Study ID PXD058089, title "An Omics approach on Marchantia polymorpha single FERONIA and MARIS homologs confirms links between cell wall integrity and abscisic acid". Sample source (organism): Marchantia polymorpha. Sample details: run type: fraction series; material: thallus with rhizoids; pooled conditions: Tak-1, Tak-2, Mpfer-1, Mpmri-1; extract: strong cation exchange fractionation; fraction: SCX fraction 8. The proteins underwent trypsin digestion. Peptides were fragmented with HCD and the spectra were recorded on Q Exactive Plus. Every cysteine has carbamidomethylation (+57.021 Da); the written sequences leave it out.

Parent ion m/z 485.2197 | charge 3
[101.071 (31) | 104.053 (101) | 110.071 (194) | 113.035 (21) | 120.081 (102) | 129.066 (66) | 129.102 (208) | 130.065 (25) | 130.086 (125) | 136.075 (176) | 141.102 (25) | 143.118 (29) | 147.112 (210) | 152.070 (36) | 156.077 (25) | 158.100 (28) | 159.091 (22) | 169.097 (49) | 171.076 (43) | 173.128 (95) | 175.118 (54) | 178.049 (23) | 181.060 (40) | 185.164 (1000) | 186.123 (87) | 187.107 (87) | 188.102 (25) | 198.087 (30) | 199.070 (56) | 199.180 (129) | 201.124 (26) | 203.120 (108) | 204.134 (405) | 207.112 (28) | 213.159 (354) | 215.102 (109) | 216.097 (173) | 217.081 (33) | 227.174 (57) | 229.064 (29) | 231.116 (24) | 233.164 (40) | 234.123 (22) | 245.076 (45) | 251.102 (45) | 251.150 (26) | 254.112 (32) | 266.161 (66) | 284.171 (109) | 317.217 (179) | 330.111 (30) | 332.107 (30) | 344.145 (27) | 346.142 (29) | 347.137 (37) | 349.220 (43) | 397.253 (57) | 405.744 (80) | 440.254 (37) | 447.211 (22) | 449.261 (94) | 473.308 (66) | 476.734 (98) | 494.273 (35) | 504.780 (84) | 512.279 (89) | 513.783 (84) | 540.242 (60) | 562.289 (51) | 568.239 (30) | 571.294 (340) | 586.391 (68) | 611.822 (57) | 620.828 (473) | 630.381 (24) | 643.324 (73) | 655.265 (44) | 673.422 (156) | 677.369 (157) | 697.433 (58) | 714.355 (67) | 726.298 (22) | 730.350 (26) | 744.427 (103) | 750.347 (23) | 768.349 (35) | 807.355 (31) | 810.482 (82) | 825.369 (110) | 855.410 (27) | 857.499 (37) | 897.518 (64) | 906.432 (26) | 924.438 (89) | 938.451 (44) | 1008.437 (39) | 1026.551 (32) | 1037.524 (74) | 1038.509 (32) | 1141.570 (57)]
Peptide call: TNMVDYAM(+15.99)DIHK (0.98)
Mods: oxidation on M8
Chemical formula: C61H96N16O21S2
Monoisotopic mass: 1452.6377 Da
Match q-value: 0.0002
Protein: Eukaryotic translation initiation factor 3 subunit E (AXG93_3960s1480, A0A176VI58)
Protein positions: 48-59
Measured neutral mass: 1452.637 Da
Residues the ladder does not order: T1-N2, A7-M8
Labelled peaks:
- 104.053: immonium M
- 110.071: immonium H
- 129.102: y1-H2O
- 130.086: y1-NH3
- 136.075: immonium Y
- 147.112: y1
- 188.102: a2
- 198.087: b2-H2O
- 199.070: b2-NH3
- 216.097: b2
- 266.161: y2-H2O
- 284.171: y2
- 330.111: b3-NH3
- 347.137: b3
- 397.253: y3
- 447.211: y7 2+
- 494.273: y4-H2O
- 512.279: y4
- 730.350: y6
- 1008.437: y8
Looks chimeric with: VLVDESHSLGVLGK [z=3] - y2 204.134, b2 213.159, y3 317.217, y5 473.308, y6 586.391, b6 643.324, y7 673.422, y8 810.482, y10 1026.551, b10 1037.524